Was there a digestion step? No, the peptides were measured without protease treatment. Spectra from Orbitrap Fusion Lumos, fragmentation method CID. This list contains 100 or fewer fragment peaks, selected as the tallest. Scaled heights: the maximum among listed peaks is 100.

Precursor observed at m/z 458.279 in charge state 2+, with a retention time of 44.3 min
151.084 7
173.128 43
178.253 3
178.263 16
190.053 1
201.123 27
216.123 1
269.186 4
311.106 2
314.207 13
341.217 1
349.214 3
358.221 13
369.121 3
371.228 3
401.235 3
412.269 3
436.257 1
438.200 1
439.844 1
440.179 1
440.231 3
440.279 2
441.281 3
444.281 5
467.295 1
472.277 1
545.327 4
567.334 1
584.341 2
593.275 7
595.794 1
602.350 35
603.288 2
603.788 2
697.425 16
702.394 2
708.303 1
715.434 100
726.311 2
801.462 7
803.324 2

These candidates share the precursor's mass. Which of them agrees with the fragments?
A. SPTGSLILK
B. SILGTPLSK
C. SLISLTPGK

The answer is B, SILGTPLSK. Matched ions (b and y): 0 for A, 9 for B and 6 for C.

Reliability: 99%
Peak identities: y7 = 715.43 | a2 = 173.13 | y6 = 602.35 | b2 = 201.12 | y7-18 = 697.43 | b3 = 314.21 | y7(2+) = 358.22 | y4 = 444.28 | y5 = 545.33 | y7-18(2+) = 349.21 | b4 = 371.23 | y6-18 = 584.34 | b5 = 472.28